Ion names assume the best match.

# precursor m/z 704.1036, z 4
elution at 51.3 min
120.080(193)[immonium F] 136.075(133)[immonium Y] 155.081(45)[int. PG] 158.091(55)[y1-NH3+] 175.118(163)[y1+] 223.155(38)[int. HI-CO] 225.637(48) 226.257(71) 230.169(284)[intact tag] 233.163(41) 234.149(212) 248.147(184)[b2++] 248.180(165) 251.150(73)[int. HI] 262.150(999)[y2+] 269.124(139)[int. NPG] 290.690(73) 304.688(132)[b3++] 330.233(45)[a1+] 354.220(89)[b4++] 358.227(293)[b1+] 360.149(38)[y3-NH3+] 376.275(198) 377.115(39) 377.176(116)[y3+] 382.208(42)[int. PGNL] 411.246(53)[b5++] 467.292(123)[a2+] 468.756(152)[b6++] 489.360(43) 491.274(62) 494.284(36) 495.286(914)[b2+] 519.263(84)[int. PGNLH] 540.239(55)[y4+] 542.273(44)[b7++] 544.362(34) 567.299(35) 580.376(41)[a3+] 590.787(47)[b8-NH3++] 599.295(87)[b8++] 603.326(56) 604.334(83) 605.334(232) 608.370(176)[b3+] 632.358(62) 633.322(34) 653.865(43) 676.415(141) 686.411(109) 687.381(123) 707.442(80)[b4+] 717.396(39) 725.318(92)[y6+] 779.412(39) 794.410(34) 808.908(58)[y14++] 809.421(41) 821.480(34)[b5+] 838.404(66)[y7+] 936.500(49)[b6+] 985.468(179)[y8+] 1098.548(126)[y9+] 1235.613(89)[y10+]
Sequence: [TMT6plex]-QHIVNDM[Oxidation]NPGNLHLFINAYN[Deamidated]SR
Match confidence: 0.99
Monoisotopic mass: 2812.3918 Da | Error: -2.3 ppm | Neutral mass: 2812.385 Da

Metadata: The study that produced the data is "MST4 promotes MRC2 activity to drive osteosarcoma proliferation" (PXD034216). The sample under study is from Homo sapiens. enzyme=trypsin. The fragmentation method was HCD, and the measurements were made on Orbitrap Fusion.